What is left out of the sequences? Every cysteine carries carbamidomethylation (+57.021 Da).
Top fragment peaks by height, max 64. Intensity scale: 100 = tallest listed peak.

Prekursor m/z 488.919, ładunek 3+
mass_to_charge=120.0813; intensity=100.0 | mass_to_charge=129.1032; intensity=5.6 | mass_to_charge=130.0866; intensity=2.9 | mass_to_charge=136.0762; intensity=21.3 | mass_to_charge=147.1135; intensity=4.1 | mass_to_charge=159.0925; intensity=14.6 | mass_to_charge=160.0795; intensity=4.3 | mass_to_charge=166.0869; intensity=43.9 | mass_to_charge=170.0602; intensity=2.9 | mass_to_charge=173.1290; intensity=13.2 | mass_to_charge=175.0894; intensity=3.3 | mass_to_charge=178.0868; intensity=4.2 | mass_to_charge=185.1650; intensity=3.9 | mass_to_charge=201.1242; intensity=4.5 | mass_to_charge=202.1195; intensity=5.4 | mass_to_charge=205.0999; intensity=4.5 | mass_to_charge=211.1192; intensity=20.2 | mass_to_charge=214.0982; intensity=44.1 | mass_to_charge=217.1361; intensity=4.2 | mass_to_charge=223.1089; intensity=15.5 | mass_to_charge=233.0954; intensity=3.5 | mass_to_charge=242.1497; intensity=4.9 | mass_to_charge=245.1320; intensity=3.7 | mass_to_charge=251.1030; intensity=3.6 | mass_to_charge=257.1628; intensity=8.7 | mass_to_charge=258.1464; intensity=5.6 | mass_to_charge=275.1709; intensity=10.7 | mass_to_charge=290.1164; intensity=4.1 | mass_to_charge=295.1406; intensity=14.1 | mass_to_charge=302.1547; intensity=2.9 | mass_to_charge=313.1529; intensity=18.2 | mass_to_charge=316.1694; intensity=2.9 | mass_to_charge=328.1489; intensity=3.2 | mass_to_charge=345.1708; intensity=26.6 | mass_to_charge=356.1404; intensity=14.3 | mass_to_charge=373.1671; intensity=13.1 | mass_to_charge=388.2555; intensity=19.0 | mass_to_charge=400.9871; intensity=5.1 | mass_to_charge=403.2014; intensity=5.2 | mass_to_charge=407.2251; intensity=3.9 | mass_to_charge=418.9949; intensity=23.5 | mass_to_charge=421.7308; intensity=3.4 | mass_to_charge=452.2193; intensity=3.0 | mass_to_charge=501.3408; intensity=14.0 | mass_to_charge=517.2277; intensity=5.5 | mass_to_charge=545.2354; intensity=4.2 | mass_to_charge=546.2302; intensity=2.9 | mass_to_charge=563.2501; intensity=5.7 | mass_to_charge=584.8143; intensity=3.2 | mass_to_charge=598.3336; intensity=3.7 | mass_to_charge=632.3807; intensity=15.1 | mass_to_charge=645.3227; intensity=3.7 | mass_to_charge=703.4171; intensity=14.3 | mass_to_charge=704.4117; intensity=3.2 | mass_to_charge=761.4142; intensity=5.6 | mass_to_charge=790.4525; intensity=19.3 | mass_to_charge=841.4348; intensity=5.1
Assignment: MTFHKPVVIDMF
Match confidence: 75%
Observed mass: 1463.735 Da
Marked peaks: imm. F = 120.08; y1 = 166.09; b4 = 517.23; b7 = 841.43; a2 = 205.10; b5 = 645.32; b2 = 233.10; b10++ = 584.81

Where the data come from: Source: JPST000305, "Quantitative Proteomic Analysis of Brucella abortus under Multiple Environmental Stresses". Sample organism: Brucella abortus. The sample: strain: 104-M; material: cells. The enzyme used for digestion was trypsin. Mass spectrometer used: Q Exactive.